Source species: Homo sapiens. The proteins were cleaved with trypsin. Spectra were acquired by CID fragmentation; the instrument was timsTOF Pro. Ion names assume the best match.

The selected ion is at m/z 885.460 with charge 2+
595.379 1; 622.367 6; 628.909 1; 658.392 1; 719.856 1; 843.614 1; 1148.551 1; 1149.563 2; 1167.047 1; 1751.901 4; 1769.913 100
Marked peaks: 1148.55 -> y10, 622.37 -> b6, 719.86 -> y13-NH3^2, 1769.91 -> p
Leading candidate: SVKLGHPDTLNQGEFK
Probability: 60%
Also possible: none of these (confidence 40%)